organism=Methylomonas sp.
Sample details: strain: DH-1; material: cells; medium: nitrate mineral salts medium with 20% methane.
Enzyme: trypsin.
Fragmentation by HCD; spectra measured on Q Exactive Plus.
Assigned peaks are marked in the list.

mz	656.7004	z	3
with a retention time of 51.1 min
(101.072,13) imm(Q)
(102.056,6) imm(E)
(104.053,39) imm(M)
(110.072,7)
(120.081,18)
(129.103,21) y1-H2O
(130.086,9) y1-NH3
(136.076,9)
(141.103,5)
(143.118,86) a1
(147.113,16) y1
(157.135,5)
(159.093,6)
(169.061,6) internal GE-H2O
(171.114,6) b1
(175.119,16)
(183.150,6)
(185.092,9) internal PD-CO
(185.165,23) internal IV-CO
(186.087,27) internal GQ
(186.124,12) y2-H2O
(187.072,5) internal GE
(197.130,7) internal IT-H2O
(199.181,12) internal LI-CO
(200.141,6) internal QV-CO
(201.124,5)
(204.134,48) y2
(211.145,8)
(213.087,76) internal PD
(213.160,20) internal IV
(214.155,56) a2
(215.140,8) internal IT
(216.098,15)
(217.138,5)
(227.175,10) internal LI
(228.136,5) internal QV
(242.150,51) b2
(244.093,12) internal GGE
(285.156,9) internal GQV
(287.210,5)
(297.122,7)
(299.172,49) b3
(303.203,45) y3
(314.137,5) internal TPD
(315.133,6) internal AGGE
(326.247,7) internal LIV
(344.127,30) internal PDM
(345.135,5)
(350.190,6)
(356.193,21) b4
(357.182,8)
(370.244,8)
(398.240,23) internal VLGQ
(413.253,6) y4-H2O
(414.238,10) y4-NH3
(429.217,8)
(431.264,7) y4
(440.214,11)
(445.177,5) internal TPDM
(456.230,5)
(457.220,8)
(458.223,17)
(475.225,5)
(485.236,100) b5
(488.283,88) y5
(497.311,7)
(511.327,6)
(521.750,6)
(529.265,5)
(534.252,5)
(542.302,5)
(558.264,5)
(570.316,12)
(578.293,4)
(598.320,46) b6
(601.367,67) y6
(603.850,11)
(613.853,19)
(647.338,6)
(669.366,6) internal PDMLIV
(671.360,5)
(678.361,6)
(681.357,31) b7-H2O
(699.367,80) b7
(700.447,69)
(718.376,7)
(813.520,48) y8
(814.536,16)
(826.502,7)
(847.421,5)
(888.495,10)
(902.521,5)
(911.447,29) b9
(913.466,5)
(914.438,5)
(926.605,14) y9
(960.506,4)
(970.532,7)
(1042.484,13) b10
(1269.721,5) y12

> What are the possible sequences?
1) [+57.0215]-IAGGEITPDMLIVLGQVGK: 90%

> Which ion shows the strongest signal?
m/z 485.236 is due to b5, that is, the first 5 residues (IAGGE), charge 1+.